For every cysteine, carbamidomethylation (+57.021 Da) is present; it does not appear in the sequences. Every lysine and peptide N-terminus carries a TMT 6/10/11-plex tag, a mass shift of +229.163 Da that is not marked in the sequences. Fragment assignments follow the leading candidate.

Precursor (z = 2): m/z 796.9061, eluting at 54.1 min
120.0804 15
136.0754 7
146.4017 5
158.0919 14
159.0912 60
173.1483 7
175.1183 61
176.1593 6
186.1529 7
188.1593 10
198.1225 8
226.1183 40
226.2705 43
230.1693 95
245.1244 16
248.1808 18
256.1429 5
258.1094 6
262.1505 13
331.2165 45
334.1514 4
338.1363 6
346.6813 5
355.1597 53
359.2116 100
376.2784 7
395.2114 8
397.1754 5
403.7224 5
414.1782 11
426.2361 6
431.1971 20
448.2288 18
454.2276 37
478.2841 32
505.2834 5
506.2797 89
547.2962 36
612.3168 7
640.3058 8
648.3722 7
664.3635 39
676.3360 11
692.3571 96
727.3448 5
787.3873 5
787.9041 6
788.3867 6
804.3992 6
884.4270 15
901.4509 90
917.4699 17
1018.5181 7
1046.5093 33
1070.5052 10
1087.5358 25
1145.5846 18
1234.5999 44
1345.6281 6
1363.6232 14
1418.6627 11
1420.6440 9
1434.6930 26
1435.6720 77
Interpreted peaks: 175.1183 (y1 +R), 262.1505 (y2 +S), 448.2288 (y3 +W), 547.2962 (y4 +V), 676.3360 (y5 +E), 804.3992 (y6 +Q), 901.4509 (y7 +P), 1087.5358 (y8 +W), 1234.5999 (y9 +F), 359.2116 (b1 +E), 506.2797 (b2 +F), 692.3571 (b3 +W), 917.4699 (b5 +PQ), 1046.5093 (b6 +E), 1145.5846 (b7 +V), 158.0919 (y1-NH3), 245.1244 (y2-NH3), 431.1971 (y3-NH3), 884.4270 (y7-NH3), 1070.5052 (y8-NH3), 331.2165 (a1), 478.2841 (a2), 664.3635 (a3), 1018.5181 (a6), 787.9041 (p-H2O²⁺), 788.3867 (p-NH3²⁺), 198.1225 (int(PQ-CO)), 226.1183 (int(PQ)), 258.1094 (int(QE)), 334.1514 (int(FW)), 355.1597 (int(PQE)), 454.2276 (int(PQEV)), 640.3058 (int(PQEVW)), 120.0804 (immonium F), 159.0912 (immonium W), 230.1693 (cleaved tag)
Candidate sequences: {"EFWPQEVWSR": "almost certain"}
Elemental formula: C73[13C]4H106N17[15N]O19 | Error: -0.6 ppm | Share of listed intensity explained: 78% | Bond coverage: 9 of 9 | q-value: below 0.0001 | Protein match: Squalene synthase (FDFT1, P37268) | Protein positions: 229-238 | Species: Homo sapiens | Precursor neutral mass: 1591.798 Da | Stretches of unproven order: none

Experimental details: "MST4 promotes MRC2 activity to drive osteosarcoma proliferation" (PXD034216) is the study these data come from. The sample originates from Homo sapiens. Protein digestion was performed with trypsin. Fragmentation was carried out by HCD, with Orbitrap Fusion as the instrument.